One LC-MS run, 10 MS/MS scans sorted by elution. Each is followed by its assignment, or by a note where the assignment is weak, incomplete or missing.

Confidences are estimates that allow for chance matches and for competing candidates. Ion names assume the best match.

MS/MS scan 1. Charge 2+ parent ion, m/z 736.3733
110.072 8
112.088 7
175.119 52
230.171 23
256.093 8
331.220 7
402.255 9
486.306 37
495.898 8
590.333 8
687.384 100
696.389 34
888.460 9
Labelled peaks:
175.119 → y1 +R
486.306 → y4 +PTL
331.220 → b1 +(+229.16)-T
402.255 → b2 +A
590.333 → b4 +TS
888.460 → b8-H3PO4
687.384 → parent-H3PO4²⁺
112.088 → imm(R-NH3)
230.171 → intact tag
ID: (+229.16)-TATSASAS(+79.97)PTLR
How sure: 0.80
Alternatives: (+229.16)-TATSAS(+79.97)ASPTLR 0.05
Protein match: Auxilin (Dnajc6, Q80TZ3); Measured neutral mass: 1470.732 Da

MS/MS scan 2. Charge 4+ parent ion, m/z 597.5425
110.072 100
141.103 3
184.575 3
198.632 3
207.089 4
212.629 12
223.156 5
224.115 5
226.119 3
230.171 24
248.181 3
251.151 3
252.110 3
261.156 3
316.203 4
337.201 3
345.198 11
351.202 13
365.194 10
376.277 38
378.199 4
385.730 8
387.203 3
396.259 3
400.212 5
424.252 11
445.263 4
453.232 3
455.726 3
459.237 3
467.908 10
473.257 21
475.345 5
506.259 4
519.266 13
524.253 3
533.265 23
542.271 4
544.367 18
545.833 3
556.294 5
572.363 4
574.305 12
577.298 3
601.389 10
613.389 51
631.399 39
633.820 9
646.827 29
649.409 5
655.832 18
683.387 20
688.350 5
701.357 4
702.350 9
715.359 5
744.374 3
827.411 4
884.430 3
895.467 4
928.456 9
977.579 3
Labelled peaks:
376.277 → y1 +K(+229.16)
475.345 → y2 +V
365.194 → y4²⁺ +SS(+79.97)
345.198 → b1 +(+229.16)-D
473.257 → b2 +Q
574.305 → b3 +T
544.367 → y3-H3PO4
631.399 → y4-H3PO4
316.203 → y4-H3PO4²⁺
556.294 → b3-H2O
744.374 → b5-H3PO4
542.271 → b8-H3PO4²⁺
655.832 → b10-H3PO4²⁺
445.263 → a2
223.156 → internal HI-CO
224.115 → internal NH-CO
251.151 → internal HI
252.110 → internal NH
110.072 → imm(H)
230.171 → intact tag
ID: (+229.16)-DQTTS(+79.97)TTHINHISS(+79.97)VK(+229.16)
How sure: 0.40
Alternatives: (+229.16)-DQTTSTT(+79.97)HINHISS(+79.97)VK(+229.16) 0.20; (+229.16)-DQTT(+79.97)STTHINHISS(+79.97)VK(+229.16) 0.20; (+229.16)-DQTTST(+79.97)THINHISS(+79.97)VK(+229.16) 0.10
Protein match: Protein FAM171B (Fam171b, Q14CH0); Measured neutral mass: 2386.141 Da

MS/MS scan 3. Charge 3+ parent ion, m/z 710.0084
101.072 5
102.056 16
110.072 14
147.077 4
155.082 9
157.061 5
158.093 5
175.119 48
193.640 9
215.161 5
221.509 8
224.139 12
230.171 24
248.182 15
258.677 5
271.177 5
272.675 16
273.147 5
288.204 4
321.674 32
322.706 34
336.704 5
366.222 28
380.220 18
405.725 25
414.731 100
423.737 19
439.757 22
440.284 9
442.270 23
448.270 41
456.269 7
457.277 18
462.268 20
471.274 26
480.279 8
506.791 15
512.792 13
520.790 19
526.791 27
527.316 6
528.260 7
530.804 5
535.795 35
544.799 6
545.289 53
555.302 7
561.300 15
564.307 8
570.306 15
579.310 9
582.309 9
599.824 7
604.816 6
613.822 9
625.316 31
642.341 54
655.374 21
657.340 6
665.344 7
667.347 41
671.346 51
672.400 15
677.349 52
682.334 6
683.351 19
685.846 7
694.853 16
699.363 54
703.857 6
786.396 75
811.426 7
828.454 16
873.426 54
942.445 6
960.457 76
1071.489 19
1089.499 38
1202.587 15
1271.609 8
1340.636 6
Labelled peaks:
175.119 → y1 +R
288.204 → y2 +I
545.289 → y4 +PC(+57.02)
273.147 → y4²⁺
642.341 → y5 +P
321.674 → y5²⁺
699.363 → y6 +G
786.396 → y7 +S
873.426 → y8 +S
960.457 → y9 +S
1089.499 → y10 +E
1202.587 → y11 +L
193.640 → b1²⁺ +(+229.16)-R
272.675 → b3²⁺ +AS
672.400 → b4 +Q
336.704 → b4²⁺
380.220 → b5²⁺ +S
158.093 → y1-NH3
271.177 → y2-NH3
528.260 → y4-NH3
625.316 → y5-NH3
682.334 → y6-NH3
942.445 → y9-H2O
1071.489 → y10-H2O
1271.609 → y12-H3PO4
440.284 → b2-NH3
527.316 → b3-NH3
655.374 → b4-NH3
828.454 → b6-H3PO4
414.731 → b6-H3PO4²⁺
471.274 → b7-H3PO4²⁺
535.795 → b8-H3PO4²⁺
579.310 → b9-H3PO4²⁺
694.853 → b12-H3PO4²⁺
677.349 → parent-H3PO4³⁺
155.082 → internal GP
101.072 → imm(Q)
102.056 → imm(E)
230.171 → intact tag
ID: (+229.16)-RASQSS(+79.97)LESSSGPPC(+57.02)IR
How sure: 0.98
Alternatives: none in contention
Formula: C80[13C]4H144N26[15N]O33PS; Mass error: +2.4 ppm; Explained intensity: 62%; Protein match: Regulating synaptic membrane exocytosis protein 1 (Rims1, Q99NE5); Measured neutral mass: 2127.003 Da

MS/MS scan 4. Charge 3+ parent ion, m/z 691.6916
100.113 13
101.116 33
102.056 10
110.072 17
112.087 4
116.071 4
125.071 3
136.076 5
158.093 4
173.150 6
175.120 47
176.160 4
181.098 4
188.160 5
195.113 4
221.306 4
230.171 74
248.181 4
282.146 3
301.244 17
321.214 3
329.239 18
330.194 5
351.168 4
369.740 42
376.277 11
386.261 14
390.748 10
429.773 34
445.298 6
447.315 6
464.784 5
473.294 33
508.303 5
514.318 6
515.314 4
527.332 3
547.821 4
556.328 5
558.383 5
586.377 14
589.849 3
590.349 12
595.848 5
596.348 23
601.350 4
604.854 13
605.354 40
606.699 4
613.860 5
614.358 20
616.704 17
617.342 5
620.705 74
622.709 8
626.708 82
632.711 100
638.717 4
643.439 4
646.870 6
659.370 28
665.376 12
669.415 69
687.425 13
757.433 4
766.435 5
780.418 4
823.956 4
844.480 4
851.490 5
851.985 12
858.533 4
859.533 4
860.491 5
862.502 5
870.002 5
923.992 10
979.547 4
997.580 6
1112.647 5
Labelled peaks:
175.120 → y1 +R
858.533 → y5
429.773 → y5²⁺
329.239 → b1 +(+229.16)-V
386.261 → b2 +G
473.294 → b3 +S
586.377 → b4 +L
158.093 → y1-NH3
556.328 → y8-H3PO4²⁺
604.854 → y9-H3PO4²⁺
669.415 → b5-H3PO4
301.244 → a1
445.298 → a3
558.383 → a4
282.146 → internal PPS
112.087 → imm(R-NH3)
230.171 → intact tag
859.533 → y5 isotope
ID: (+229.16)-VGSLT(+79.97)PPSS(+79.97)PK(+229.16)TQR
How sure: 0.75
Alternatives: (+229.16)-VGSLT(+79.97)PPS(+79.97)SPK(+229.16)TQR 0.20
Protein match: AP2-associated protein kinase 1 (Aak1, Q3UHJ0); Measured neutral mass: 2072.053 Da

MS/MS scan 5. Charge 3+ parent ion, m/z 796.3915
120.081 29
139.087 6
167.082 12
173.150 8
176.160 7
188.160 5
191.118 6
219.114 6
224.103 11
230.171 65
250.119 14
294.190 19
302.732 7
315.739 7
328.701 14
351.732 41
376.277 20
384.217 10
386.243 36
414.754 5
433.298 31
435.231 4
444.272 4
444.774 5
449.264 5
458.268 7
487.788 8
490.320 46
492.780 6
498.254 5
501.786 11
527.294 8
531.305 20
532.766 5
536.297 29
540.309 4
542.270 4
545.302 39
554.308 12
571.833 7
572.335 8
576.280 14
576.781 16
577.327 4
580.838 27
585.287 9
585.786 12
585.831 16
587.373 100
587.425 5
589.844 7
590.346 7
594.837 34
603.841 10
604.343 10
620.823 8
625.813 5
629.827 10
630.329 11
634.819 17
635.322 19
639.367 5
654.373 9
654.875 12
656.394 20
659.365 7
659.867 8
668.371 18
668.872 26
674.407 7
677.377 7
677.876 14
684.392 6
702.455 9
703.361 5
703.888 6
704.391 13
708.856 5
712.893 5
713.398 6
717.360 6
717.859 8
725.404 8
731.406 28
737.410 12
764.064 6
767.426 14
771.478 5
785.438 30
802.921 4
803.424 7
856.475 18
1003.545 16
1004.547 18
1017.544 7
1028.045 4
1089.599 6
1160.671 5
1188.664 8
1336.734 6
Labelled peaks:
376.277 → y1 +K(+229.16)
433.298 → y2 +G
490.320 → y3 +G
587.373 → y4 +P
294.190 → y4²⁺
587.425 → b1 +(+229.16)-K(+229.16)
702.455 → b2 +D
351.732 → b2²⁺
435.231 → b3²⁺ +S(+79.97)
717.360 → b9²⁺
656.394 → y5-H3PO4
328.701 → y5-H3PO4²⁺
785.438 → y6-H3PO4
856.475 → y7-H3PO4
1003.545 → y8-H3PO4
771.478 → b3-H3PO4
386.243 → b3-H3PO4²⁺
414.754 → b4-H3PO4²⁺
458.268 → b5-H3PO4²⁺
498.254 → b5-H2O²⁺
501.786 → b6-H3PO4²⁺
1089.599 → b7-H3PO4
545.302 → b7-H3PO4²⁺
585.287 → b7-H2O²⁺
1188.664 → b8-H3PO4
594.837 → b8-H3PO4²⁺
634.819 → b8-H2O²⁺
668.371 → b9-H3PO4²⁺
703.888 → b10-H3PO4²⁺
191.118 → internal FA-CO
219.114 → internal FA
120.081 → imm(F)
230.171 → intact tag
585.786 → b7-H2O²⁺ isotope
635.322 → b8-H2O²⁺ isotope
668.872 → b9-H3PO4²⁺ isotope
717.859 → b9²⁺ isotope
1004.547 → y8-H3PO4 isotope
ID: (+229.16)-K(+229.16)DS(+79.97)GSSSVFAES(+79.97)PGGK(+229.16)
How sure: 0.99
Alternatives: none in contention
Formula: C88[13C]12H164N21[15N]3O38P2; Mass error: +4.2 ppm; Explained intensity: 58%; Protein match: SRC kinase signaling inhibitor 1 (Srcin1, Q9QWI6); Measured neutral mass: 2386.153 Da

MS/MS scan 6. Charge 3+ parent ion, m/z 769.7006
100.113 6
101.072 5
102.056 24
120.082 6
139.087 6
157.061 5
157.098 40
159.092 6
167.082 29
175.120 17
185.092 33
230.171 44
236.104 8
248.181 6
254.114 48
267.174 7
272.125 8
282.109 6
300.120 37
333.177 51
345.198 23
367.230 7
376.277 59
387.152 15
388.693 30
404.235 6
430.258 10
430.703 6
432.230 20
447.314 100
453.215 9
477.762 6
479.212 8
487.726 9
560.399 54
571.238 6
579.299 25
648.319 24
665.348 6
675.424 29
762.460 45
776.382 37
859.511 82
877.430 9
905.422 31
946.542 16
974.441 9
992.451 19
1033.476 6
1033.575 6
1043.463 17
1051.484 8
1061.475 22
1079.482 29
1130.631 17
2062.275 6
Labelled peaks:
376.277 → y1 +K(+229.16)
447.314 → y2 +A
560.399 → y3 +L
675.424 → y4 +D
762.460 → y5 +S
859.511 → y6 +P
430.258 → y6²⁺
946.542 → y7 +S
1033.575 → y8 +S
1130.631 → y9 +P
345.198 → b1 +(+229.16)-D
432.230 → b2 +S
579.299 → b3 +F
648.319 → b4-H3PO4
776.382 → b5-H3PO4
905.422 → b6-H3PO4
992.451 → b7-H3PO4
1079.482 → b8-H3PO4
404.235 → a2
157.098 → internal SP-CO
167.082 → internal SP-H2O
185.092 → internal SP
254.114 → internal SSP-H2O
272.125 → internal SSP
282.109 → internal PSD-H2O
300.120 → internal PSD
387.152 → internal SPSD
571.238 → internal PSSPSD
101.072 → imm(Q)
102.056 → imm(E)
120.082 → imm(F)
230.171 → intact tag
ID: (+229.16)-DSFS(+79.97)QESSPSSPSDLAK(+229.16)
How sure: 0.99
Alternatives: none in contention
Formula: C89[13C]8H154N21[15N]2O39P; Mass error: +3.4 ppm; Explained intensity: 77%; Protein match: Protein piccolo (Pclo, Q9QYX7); Measured neutral mass: 2306.080 Da

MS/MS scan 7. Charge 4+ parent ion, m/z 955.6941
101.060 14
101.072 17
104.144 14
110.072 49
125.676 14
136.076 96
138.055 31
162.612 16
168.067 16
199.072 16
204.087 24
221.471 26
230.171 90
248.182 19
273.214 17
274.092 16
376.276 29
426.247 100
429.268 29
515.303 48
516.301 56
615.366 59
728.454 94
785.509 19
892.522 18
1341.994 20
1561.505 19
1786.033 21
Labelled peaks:
426.247 → y4
429.268 → b2 +(+229.16)-AQ
516.301 → b3 +S
615.366 → b4 +V
728.454 → b5 +L
273.214 → a1
101.072 → imm(Q)
136.076 → imm(Y)
230.171 → intact tag
ID: (+229.16)-AQSVLYQSDLDESESC(+57.02)TAEDGATSRPLSS(+79.97)PPGR
How sure: 0.25
Alternatives: (+229.16)-AQSVLY(+79.97)QSDLDESESC(+57.02)TAEDGATSRPLSSPPGR 0.10; (+229.16)-AQSVLYQS(+79.97)DLDESESC(+57.02)TAEDGATSRPLSSPPGR 0.05
Measured neutral mass: 3818.747 Da

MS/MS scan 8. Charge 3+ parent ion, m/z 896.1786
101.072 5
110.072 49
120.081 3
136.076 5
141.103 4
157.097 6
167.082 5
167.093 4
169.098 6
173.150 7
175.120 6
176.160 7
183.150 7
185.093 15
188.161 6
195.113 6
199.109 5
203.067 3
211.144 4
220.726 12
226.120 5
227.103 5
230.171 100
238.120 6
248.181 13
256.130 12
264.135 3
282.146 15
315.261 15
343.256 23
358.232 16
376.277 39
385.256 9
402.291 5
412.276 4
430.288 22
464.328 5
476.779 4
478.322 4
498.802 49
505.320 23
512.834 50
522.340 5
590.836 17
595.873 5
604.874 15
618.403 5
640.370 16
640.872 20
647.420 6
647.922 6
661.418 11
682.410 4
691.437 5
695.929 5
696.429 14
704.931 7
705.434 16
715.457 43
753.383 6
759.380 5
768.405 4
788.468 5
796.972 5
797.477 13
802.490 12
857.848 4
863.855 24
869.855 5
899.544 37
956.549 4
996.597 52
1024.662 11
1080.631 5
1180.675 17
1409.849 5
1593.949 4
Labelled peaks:
376.277 → y1 +K(+229.16)
505.320 → y2 +E
618.403 → y3 +I
715.457 → y4 +P
358.232 → y4²⁺
802.490 → y5 +S
899.544 → y6 +P
996.597 → y7 +P
498.802 → y7²⁺
1180.675 → y9 +PS
343.256 → b1 +(+229.16)-L
430.288 → b2 +S
478.322 → b5²⁺ +PAK(+229.16)
412.276 → b2-H2O
1024.662 → b6-H3PO4
512.834 → b6-H3PO4²⁺
604.874 → b8-H3PO4²⁺
661.418 → b9-H3PO4²⁺
704.931 → b10-H3PO4²⁺
796.972 → b12-H3PO4²⁺
315.261 → a1
402.291 → a2
141.103 → internal PA-CO
157.097 → internal SP-CO
167.082 → internal SP-H2O
169.098 → internal PA
183.150 → internal PI-CO
185.093 → internal SP
195.113 → internal PP
211.144 → internal PI
238.120 → internal SPA-H2O
256.130 → internal SPA
264.135 → internal PSP-H2O
282.146 → internal PSP
230.171 → intact tag
ID: (+229.16)-LSPAK(+229.16)S(+79.97)PSLSPSPPSPIEK(+229.16)
How sure: 0.98
Alternatives: none in contention
Formula: C110[13C]12H204N24[15N]3O37P; Mass error: +6.6 ppm; Explained intensity: 65%; Protein match: Microtubule-associated protein 1B (Map1b, P14873); Measured neutral mass: 2685.514 Da

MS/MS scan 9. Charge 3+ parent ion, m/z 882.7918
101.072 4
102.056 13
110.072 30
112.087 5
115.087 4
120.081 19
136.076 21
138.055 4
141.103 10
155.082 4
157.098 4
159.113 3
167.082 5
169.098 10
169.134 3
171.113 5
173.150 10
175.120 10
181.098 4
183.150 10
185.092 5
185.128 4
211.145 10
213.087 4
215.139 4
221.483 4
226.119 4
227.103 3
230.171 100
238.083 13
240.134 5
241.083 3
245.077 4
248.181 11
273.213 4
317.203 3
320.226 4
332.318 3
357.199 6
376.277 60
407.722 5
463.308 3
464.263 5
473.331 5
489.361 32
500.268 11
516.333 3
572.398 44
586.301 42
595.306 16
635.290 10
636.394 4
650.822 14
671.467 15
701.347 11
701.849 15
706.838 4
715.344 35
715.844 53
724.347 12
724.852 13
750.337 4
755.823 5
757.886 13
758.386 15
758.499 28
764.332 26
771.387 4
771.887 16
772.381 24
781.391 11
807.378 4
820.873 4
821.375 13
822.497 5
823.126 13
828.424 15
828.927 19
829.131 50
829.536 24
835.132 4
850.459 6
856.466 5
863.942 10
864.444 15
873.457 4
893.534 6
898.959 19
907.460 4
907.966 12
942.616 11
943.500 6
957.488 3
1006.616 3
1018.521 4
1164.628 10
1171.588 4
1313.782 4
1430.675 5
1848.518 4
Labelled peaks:
376.277 → y1 +K(+229.16)
489.361 → y2 +I
636.394 → y3 +M(+15.99)
822.497 → y5 +SV
893.534 → y6 +A
1006.616 → y7 +L
317.203 → b1 +(+229.16)-S
635.290 → b9²⁺
764.332 → b11²⁺ +EE
820.873 → b12²⁺ +I
572.398 → y3-CH4SO
671.467 → y4-CH4SO
758.499 → y5-CH4SO
829.536 → y6-CH4SO
942.616 → y7-CH4SO
500.268 → b3-H3PO4
357.199 → b5-H3PO4²⁺
1171.588 → b9-H3PO4
586.301 → b9-H3PO4²⁺
650.822 → b10-H3PO4²⁺
715.344 → b11-H3PO4²⁺
755.823 → b11-NH3²⁺
771.887 → b12-H3PO4²⁺
828.424 → b13-H3PO4²⁺
863.942 → b14-H3PO4²⁺
907.460 → b15-H3PO4²⁺
102.056 → imm(E)
112.087 → imm(R-NH3)
230.171 → intact tag
715.844 → b11-H3PO4²⁺ isotope
828.927 → b13-H3PO4²⁺ isotope
864.444 → b14-H3PO4²⁺ isotope
ID: (+229.16)-SNS(+79.97)GRELTDEEILASVM(+15.99)IK(+229.16)
How sure: 0.80
Alternatives: (+229.16)-S(+79.97)NSGRELTDEEILASVM(+15.99)IK(+229.16) 0.15; (+229.16)-SNSGRELT(+79.97)DEEILASVM(+15.99)IK(+229.16) 0.05
Protein match: WD repeat-containing protein 44 (Wdr44, Q6NVE8); Measured neutral mass: 2645.354 Da

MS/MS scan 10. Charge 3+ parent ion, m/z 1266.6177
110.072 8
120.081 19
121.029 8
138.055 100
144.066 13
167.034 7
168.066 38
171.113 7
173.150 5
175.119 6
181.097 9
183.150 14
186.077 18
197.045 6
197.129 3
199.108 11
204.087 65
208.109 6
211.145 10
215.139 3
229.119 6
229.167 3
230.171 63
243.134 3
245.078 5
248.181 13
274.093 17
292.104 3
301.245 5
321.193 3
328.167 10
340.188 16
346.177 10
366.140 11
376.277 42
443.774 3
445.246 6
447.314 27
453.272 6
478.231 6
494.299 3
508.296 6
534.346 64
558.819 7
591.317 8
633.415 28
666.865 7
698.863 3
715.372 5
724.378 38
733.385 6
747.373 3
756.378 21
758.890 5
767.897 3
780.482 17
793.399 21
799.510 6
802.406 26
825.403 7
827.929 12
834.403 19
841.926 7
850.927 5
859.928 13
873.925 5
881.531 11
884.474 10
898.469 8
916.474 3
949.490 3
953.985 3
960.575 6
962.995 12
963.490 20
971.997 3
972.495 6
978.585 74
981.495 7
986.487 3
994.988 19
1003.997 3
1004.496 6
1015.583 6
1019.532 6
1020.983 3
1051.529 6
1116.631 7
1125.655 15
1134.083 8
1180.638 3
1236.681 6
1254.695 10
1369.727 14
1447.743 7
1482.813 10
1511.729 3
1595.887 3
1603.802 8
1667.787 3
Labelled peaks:
376.277 → y1 +K(+229.16)
447.314 → y2 +A
534.346 → y3 +S
633.415 → y4 +V
780.482 → y5 +F
881.531 → y6 +T
978.585 → y7 +P
1125.655 → y8 +F
1254.695 → y9 +E
1369.727 → y10 +D
1482.813 → y11 +I
1595.887 → y12 +I
1051.529 → y16²⁺
1180.638 → b6
960.575 → y7-H2O
1236.681 → y9-H2O
799.510 → b3-CH4SO
1015.583 → b5-CH4SO
1116.631 → b6-CH4SO
698.863 → b8-H3PO4²⁺
756.378 → b9-H3PO4²⁺
328.167 → internal FPT-H2O
340.188 → internal PIE
346.177 → internal FPT
445.246 → internal PTFV
453.272 → internal PIEI
120.081 → imm(F)
230.171 → intact tag
ID: (+229.16)-M(+15.99)K(+229.16)ESETFS(+79.97)DSS(+79.97)PIEIIDEFPTFVSAK(+229.16)
How sure: 0.55
Alternatives: (+229.16)-M(+15.99)K(+229.16)ES(+79.97)ETFSDSS(+79.97)PIEIIDEFPTFVSAK(+229.16) 0.15; (+229.16)-M(+15.99)K(+229.16)ESET(+79.97)FSDSS(+79.97)PIEIIDEFPTFVSAK(+229.16) 0.10; (+229.16)-M(+15.99)K(+229.16)ESETFS(+79.97)DS(+79.97)SPIEIIDEFPTFVSAK(+229.16) 0.10
Protein match: Reticulon-4 (Rtn4, Q99P72); Measured neutral mass: 3796.831 Da

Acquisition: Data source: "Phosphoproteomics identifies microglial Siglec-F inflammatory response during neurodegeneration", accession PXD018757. Origin (species): Mus musculus. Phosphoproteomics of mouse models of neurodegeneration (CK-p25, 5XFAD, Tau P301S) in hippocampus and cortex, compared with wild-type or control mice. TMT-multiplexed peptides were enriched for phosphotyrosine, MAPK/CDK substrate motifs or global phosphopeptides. Recorded for this sample: method: TMT labelled, phosphopeptide enrichment, LC-MS/MS. Digestion enzyme: trypsin. Fragmentation | HCD.